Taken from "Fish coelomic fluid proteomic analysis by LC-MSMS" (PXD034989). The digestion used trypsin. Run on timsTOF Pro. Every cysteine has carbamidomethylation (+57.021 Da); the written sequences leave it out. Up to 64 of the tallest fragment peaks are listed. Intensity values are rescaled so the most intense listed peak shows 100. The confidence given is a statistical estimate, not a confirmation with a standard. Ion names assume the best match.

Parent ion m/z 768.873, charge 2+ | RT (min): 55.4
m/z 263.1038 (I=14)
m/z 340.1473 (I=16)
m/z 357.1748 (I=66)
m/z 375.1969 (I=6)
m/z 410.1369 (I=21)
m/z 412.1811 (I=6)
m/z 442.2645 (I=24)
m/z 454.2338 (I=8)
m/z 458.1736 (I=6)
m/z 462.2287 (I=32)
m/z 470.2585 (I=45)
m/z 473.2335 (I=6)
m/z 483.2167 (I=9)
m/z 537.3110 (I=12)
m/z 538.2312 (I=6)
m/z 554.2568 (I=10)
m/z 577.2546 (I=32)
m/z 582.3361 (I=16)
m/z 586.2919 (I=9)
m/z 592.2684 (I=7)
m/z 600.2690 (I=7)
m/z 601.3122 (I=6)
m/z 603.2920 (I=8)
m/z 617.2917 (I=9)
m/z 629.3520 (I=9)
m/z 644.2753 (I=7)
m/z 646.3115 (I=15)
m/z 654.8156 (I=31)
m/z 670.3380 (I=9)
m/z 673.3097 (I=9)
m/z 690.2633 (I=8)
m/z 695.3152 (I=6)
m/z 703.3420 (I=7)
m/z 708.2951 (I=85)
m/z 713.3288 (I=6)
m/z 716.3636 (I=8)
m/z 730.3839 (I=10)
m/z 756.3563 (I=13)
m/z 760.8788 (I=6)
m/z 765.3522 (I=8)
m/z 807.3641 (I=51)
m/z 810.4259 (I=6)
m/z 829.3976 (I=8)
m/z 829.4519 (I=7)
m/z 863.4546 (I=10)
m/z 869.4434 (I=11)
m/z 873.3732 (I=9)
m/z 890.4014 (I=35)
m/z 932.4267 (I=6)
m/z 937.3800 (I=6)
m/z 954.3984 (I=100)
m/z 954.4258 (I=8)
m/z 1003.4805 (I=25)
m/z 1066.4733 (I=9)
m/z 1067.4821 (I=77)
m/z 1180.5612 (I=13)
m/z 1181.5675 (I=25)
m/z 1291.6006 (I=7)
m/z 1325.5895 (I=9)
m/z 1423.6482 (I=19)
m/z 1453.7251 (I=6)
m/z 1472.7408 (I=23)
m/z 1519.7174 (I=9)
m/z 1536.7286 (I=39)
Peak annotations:
y3 +NNK	375.1969
y4 +S	462.2287
y5 +D	577.2546
y6 +M	708.2951
y7 +V	807.3641
y8 +M(ox)	954.3984
y9 +I	1067.4821
y10 +L	1180.5612
y11^2 +Q	654.8156
y12 +D	1423.6482
b3 +IDQ	357.1748
b4 +L	470.2585
b6 +IM(ox)	730.3839
b7 +V	829.4519
y8-CH4SO	890.4014
y8-NH3	937.3800
y9-CH4SO	1003.4805
y11-NH3	1291.6006
b3-NH3	340.1473
a4	442.2645
prec	1536.7286
Plausible peptides:
1. IDQLIM(ox)VMDSNNK (99%)
Modifications: oxidation on M6; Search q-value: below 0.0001; From protein: DBH-like monooxygenase protein 2 homolog (LOC113120504, A0A6P6RLI1); Protein positions: 519-531; Observed mass: 1535.731 Da; Stretches of unproven order: N11-K13